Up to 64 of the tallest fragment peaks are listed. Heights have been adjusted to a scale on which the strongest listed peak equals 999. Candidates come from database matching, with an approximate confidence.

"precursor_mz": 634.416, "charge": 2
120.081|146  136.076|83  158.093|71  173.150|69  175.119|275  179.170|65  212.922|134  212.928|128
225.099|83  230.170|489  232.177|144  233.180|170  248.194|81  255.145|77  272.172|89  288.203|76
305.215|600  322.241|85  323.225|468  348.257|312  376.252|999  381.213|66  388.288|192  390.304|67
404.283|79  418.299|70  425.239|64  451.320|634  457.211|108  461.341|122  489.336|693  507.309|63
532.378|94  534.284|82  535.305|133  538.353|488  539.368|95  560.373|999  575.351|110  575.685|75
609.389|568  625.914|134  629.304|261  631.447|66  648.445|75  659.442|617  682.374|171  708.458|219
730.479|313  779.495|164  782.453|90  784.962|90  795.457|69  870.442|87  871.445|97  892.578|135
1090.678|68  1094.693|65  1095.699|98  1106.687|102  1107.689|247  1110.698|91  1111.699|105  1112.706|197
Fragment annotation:
  451.320 y(1)
  538.353 y(2)
  609.389 y(3)
  708.458 y(4)
  779.495 y(5)
  892.578 y(6)
  376.252 b(1)
  489.336 b(2)
  560.373 b(3)
  659.442 b(4)
  730.479 b(5)
  348.257 a(1)
  461.341 a(2)
  532.378 a(3)
  631.447 a(4)
  305.215 cleaved tag
Proposed peptides: {"(tmtpro)-ALAVASK(tmtpro)": 0.99}
Chemical formula: C45[13C]14H104N10[15N]4O15
Intensity explained: 54%
Bonds covered: 6 of 6
Measured neutral mass: 1266.817 Da
Order not shown by the fragments: none

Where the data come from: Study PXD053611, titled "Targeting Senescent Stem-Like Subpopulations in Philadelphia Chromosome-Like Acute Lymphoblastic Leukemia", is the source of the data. Sample source (organism): Mus musculus. Sample conditions: run type: fraction series; material: leukemia cells from xenograft; health: CRLF2-rearranged Ph-like B-cell acute lymphoblastic leukemia; treatment: ruxolitinib in vivo; extract: TiO2 phosphopeptide enrichment; mixed channels: ruxolitinib 0, 3, 7, 28, 56 days in two xenograft models; fraction: 20. Cleavage enzyme: trypsin. Instrument: Q Exactive HF; fragmentation: HCD.